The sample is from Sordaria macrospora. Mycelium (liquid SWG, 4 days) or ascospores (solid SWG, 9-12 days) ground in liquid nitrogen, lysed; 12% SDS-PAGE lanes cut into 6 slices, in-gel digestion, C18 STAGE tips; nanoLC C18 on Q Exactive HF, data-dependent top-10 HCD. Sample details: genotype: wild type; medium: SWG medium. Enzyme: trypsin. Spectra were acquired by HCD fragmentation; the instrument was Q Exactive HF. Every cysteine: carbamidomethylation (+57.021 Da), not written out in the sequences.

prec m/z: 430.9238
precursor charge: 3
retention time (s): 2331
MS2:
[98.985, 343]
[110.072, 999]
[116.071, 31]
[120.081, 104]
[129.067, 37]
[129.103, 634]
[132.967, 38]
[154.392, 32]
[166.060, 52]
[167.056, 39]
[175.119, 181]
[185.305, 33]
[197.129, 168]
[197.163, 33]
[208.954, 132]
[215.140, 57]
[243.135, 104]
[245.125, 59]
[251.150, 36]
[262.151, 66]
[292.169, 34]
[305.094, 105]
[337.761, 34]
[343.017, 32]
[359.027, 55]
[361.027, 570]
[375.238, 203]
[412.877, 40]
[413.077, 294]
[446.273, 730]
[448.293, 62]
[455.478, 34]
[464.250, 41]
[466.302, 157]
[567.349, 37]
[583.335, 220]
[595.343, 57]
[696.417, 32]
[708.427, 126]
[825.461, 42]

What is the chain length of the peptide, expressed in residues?
Residue count: 11.

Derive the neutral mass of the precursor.
1289.750 Da, which is the difference m/z − 1.00728 multiplied by 3.

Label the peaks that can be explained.
175.119 = y1 +R, 262.151 = y2 +S, 375.238 = y3 +L, 446.273 = y4 +A, 583.335 = y5 +H, 292.169 = y5(2+), 696.417 = y6 +I, 825.461 = y7 +E, 466.302 = b4, 595.343 = b5 +E, 708.427 = b6 +I, 245.125 = y2-NH3, 448.293 = b4-H2O, 197.129 = a2, 567.349 = a5, 215.140 = IE-CO internal, 243.135 = IE internal, 251.150 = IH internal, 110.072 = imm. H

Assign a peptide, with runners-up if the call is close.
[Gln->pyro-Glu]-QLKIEIHALSR, 99%

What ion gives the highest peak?
m/z 110.072: imm. H, the immonium ion of histidine.

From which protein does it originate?
Clp R domain-containing protein (SMACR_08097, A0A8S8ZQW4), residues 440 to 450.

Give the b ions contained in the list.
b4, b5 and b6.

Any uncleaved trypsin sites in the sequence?
Missed after K3; count 1.